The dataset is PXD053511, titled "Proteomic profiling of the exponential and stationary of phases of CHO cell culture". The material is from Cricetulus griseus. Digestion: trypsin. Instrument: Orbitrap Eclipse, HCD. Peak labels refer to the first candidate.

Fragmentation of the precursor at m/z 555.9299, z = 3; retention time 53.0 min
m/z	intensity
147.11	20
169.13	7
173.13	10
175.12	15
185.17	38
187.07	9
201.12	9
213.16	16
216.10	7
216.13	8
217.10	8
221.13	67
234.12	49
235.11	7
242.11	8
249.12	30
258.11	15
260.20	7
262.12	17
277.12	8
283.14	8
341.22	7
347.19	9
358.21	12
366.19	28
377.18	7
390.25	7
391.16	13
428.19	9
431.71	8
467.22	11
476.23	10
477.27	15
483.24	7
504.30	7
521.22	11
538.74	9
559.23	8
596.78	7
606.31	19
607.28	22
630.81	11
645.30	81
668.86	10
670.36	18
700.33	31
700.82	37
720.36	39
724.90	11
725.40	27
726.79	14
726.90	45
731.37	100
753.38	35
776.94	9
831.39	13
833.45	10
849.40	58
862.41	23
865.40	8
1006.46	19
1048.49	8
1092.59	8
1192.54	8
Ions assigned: 175.12 y1, 390.25 y3, 731.37 y6, 366.19 y6^2, 862.41 y7, 431.71 y7^2, 1048.49 y8, 1192.54 y10, 596.78 y10^2, 645.30 y11^2, 249.12 b2, 377.18 b3, 700.33 y12-18^2, 700.82 y12-17^2, 221.13 a2, 242.11 PGS internal, 428.19 PGSW internal, 559.23 PGSWM internal
Putative peptide: TFQPGSWMPEDSKR
Certainty: 99%
Other contenders: nothing close
Modifications: none
Chemical formula: C73H108N20O23S
Calculated monoisotopic mass: 1664.7617 Da
Intensity explained: 40%
Cleavages seen: 8 of 13
Protein: Mimitin, mitochondrial (Ndufaf2, G3GV17)
Location: 152-165
Species: Cricetulus griseus
Precursor neutral mass: 1664.768 Da
Order not fixed by the main ion series: T1-F2, G5-S6, P9-D11, S12-K13
Likely also present: NFELMEAEK, 2+, precursor 555.76. Ions: 147.11 y1, 262.12 b2, 347.19 y3, 391.16 b3, 476.23 y4, 607.28 y5, 720.36 y6, 849.40 y7